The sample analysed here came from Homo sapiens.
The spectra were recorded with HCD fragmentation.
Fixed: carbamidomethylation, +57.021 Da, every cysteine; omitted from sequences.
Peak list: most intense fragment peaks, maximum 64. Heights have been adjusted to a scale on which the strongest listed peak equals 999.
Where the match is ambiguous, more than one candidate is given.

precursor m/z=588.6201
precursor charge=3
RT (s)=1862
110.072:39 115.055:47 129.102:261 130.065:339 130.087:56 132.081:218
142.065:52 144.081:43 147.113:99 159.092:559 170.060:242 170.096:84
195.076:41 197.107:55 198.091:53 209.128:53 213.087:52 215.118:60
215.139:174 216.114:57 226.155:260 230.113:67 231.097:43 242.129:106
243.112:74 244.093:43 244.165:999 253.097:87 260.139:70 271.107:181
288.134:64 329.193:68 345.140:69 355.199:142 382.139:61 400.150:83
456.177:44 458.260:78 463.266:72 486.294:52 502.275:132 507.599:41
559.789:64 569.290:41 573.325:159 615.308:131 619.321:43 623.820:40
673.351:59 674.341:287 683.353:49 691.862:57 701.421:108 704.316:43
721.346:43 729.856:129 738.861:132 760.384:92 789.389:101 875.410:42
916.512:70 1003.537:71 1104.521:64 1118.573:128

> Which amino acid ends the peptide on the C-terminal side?
Proline, P.

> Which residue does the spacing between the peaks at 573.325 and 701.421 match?
The gap equals 128.096 and corresponds to lysine (K), which has a residue mass of 128.095.

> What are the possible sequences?
WTETQDSSQKKSLEP
Certainty: 99%

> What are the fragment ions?
m/z 159.092: immonium W
m/z 260.139: a2
m/z 288.134: b2
m/z 345.140: internal TQD
m/z 458.260: internal KSLE
m/z 502.275: y9 2+
m/z 559.789: y10 2+
m/z 573.325: y5
m/z 615.308: y11-NH3 2+
m/z 623.820: y11 2+
m/z 674.341: y12 2+
m/z 701.421: y6
m/z 729.856: y13-H2O 2+
m/z 738.861: y13 2+
m/z 789.389: y14 2+
m/z 916.512: y8
m/z 1003.537: y9
m/z 1118.573: y10

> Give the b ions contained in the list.
b2.